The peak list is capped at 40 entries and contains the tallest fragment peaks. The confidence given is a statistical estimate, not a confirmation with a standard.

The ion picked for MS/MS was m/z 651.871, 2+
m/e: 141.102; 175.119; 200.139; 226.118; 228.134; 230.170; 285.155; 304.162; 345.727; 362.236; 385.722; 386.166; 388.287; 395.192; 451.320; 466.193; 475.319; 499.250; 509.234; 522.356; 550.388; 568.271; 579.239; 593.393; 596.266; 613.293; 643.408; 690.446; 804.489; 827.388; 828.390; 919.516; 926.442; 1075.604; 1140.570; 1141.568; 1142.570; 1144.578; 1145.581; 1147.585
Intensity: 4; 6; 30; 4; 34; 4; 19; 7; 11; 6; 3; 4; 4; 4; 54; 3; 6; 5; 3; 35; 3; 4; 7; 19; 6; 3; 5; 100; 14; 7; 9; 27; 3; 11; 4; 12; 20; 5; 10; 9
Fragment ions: y1 +K[+304.2071] at 451.320; y2 +A at 522.356; y3 +A at 593.393; y4 +P at 690.446; y5 +N at 804.489; y6 +D at 919.516; y8 +GV at 1075.604; b2 +NI at 228.134; b3 +G at 285.155; b5 +VD at 499.250; b6 +N at 613.293; b6-NH3 at 596.266; a2 at 200.139; internal-GVDN at 386.166
Best hit: NIGVDNPAAK[+304.2071] (0.99)
Modified residues: a TMTpro tag on K10
Matched intensity: 69%
Cleavages seen: 8 of 9
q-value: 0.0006
Organism: Mus musculus
Precursor neutral mass: 1301.727 Da

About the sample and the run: Sampled organism(s): Mus musculus. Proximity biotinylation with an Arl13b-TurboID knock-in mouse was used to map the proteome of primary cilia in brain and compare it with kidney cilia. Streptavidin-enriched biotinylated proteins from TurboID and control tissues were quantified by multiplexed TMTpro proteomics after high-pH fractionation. Experimental condition: extract: streptavidin-enriched biotinylated proteins; fraction: fraction 2. The proteins were cleaved with trypsin. Peptides were fragmented with HCD.